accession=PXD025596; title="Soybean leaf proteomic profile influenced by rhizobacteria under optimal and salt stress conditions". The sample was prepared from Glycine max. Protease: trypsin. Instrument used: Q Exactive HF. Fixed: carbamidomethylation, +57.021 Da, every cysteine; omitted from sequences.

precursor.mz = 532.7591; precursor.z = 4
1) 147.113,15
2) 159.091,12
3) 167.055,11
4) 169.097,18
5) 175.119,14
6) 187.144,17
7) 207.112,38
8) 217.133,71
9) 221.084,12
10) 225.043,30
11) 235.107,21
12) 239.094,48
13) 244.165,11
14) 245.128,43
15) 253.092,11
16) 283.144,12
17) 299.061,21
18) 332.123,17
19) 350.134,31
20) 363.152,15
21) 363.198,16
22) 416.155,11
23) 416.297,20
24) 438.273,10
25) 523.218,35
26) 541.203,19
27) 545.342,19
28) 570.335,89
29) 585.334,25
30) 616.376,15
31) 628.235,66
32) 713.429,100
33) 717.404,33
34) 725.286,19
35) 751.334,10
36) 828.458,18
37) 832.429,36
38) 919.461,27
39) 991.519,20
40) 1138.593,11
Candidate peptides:
1. DYHDPPPAPFYDPAELRK: confident, 99%
Chemical formula: C99H138N24O29 | Calculated monoisotopic mass: 2127.0062 Da | Mass error: +0.5 ppm | Matched intensity: 34% | Bonds covered: 11 of 17 | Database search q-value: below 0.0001 | Organism: Glycine max | Precursor neutral mass: 2127.007 Da | Residues the ladder does not order: D1-H3, D4-P5, P7-P9, L16-R17
Matched peaks:
y1	147.113
b6^2+	363.152
b3	416.155
y3	416.297
internal-PFYD	523.218
y4	545.342
y5	616.376
b5	628.235
y6	713.429
b6	725.286
y7	828.458
y8	991.519
y9	1138.593